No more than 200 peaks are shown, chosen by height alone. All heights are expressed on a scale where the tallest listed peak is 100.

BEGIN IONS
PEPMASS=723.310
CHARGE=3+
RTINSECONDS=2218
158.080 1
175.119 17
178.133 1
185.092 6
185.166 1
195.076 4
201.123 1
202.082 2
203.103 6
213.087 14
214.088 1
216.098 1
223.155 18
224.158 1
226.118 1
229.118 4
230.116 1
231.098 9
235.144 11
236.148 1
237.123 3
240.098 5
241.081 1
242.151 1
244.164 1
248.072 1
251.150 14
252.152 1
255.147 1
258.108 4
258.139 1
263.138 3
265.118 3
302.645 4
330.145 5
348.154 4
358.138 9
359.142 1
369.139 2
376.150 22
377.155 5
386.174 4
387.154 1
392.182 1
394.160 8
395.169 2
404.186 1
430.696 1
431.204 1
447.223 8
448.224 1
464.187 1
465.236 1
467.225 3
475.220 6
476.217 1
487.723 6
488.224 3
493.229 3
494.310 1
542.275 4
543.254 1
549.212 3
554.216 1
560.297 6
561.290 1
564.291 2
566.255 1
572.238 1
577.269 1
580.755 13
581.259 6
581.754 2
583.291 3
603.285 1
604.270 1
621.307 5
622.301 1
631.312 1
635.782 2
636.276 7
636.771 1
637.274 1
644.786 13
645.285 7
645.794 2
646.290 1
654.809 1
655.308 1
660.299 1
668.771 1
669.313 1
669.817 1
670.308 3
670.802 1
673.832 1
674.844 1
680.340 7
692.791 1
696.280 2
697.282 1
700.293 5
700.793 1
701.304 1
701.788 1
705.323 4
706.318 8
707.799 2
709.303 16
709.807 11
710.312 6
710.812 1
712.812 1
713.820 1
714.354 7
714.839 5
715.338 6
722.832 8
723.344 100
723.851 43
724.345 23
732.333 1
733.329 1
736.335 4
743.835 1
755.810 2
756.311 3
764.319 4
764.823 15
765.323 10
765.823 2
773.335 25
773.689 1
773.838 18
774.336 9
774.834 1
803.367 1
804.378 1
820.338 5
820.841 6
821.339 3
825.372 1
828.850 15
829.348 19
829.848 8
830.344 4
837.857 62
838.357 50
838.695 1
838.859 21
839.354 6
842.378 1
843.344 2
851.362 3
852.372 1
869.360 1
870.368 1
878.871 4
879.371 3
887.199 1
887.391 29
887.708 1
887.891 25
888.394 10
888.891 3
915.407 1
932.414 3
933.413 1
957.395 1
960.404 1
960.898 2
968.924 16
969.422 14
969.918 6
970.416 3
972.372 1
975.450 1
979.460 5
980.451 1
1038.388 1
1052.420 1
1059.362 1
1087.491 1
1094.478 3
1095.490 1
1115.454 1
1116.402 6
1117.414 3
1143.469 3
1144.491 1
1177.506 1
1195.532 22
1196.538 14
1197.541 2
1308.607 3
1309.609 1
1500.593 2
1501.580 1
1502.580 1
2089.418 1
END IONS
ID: ETYVEQEQGENANDRNDR as its M+1 isotope - fairly high, 90%
Molecular formula: C85H131N29O38
Theoretical neutral mass: 2165.9210 Da
Bonds covered: 10 of 17
Protein: Exosome complex exonuclease RRP44 (DIS3, Q9Y2L1)
Taxon: Homo sapiens
Precursor neutral mass: 2166.908 Da (M+1 peak)
Residues the ladder does not order: E1-T2, G9-E10, N11-R15, N16-D17
Assignments:
y14(2+)	837.86
y14(2+) iso1	838.36
y15(2+)	887.39
y15(2+) iso1	887.89
y13(2+)	773.34
b3-H2O	376.15
y14(2+) iso2	838.86
y14-NH3(2+)	829.35
y13(2+) iso1	773.84
y1	175.12
y12(2+)	709.30
y16(2+)	968.92
y14-H2O(2+)	828.85
y13-NH3(2+)	764.82
b2-H2O	213.09
y16(2+) iso1	969.42
y11(2+)	644.79
y10(2+)	580.76
internal-YV-CO	235.14
y12(2+) iso1	709.81
y15(2+) iso2	888.39
y13-NH3(2+) iso1	765.32
y13(2+) iso2	774.34
b2	231.10
b3	394.16
y14-NH3(2+) iso1	829.85
y11(2+) iso1	645.29
y11-NH3(2+)	636.28
y16(2+) iso2	969.92
a2	203.10
y12(2+) iso2	710.31
b4-H2O	475.22
y14(2+) iso3	839.35
y8(2+)	487.72
y10(2+) iso1	581.26
internal-EQ-H2O	240.10
b3-H2O iso1	377.16
internal-VE	229.12
internal-EQ	258.11
y4-H2O	542.28
y15-NH3(2+)	878.87
y14-NH3(2+) iso2	830.34
y3-H2O	386.17
internal-TY-CO	237.12
internal-YV	263.14
b4	493.23
internal-TY	265.12
y15(2+) iso3	888.89
y10-NH3	1143.47
y16(2+) iso3	970.42
y15-NH3(2+) iso1	879.37
y8(2+) iso1	488.22
y11-H2O(2+)	635.78
y16-NH3(2+) iso1	960.90
y13-NH3(2+) iso2	765.82
internal-YV-CO iso1	236.15
y16-NH3(2+)	960.40
y12(2+) iso3	710.81
y13(2+) iso3	774.83
y3	404.19
internal-YVE	392.18
b2-H2O iso1	214.09
a4	465.24
internal-VE-CO	201.12
internal-EQ-CO	230.12
y10-NH3(2+)	572.24

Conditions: The material is from Homo sapiens. Recorded for this sample: strain: OVISE; material: cultured cells; genotype: ARID1A mutant with tet-inducible wild-type ARID1A; treatment: vehicle (DMSO); time: 96 h; medium: RPMI 1640 with 10% fetal calf serum. Proteolysis was carried out with trypsin. Fragmentation method: HCD.